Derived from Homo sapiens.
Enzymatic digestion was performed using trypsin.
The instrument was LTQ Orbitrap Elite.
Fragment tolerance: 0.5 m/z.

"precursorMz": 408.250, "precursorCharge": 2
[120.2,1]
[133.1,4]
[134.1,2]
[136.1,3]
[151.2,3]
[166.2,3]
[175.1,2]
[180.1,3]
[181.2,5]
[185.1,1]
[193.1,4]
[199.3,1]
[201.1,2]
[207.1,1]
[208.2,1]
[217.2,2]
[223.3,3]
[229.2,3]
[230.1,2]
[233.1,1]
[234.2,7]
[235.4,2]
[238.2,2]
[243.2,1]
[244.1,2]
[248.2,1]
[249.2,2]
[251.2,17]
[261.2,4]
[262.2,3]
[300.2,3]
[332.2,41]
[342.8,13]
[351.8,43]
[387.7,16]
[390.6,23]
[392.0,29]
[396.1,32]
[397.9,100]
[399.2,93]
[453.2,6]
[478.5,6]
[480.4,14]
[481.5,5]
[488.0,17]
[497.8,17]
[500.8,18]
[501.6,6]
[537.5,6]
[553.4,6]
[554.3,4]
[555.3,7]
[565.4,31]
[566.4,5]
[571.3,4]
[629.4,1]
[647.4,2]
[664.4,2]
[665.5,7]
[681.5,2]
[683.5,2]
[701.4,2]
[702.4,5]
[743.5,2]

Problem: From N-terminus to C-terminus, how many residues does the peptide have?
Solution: Residue count: 7.

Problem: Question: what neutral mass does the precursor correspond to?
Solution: Multiplying (m/z − 1.00728) by 2 gives a neutral mass of 814.485 Da.

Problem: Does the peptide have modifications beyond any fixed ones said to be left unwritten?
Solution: Yes, list a SILAC label on K7.

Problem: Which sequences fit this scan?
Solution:
  IHSDIVK[Label:2H(4)] | 0.99

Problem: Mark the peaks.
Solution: {"399.2": "precursor-H2O^2", "351.8": "y6^2", "565.4": "y5", "251.2": "b2", "342.8": "y6-H2O^2", "665.5": "b6", "453.2": "b4", "478.5": "y4", "702.4": "y6", "566.4": "b5", "133.1": "y1-H2O", "151.2": "y1", "223.3": "a2"}

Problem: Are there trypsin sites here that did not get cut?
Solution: Missed cleavages: none.

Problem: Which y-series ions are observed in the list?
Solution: y1, y4, y5 and y6.

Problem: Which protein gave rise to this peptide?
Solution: Glycogen phosphorylase, liver form (PYGL, P06737), residues 459 to 465.

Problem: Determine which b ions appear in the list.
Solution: b2, b4, b5 and b6.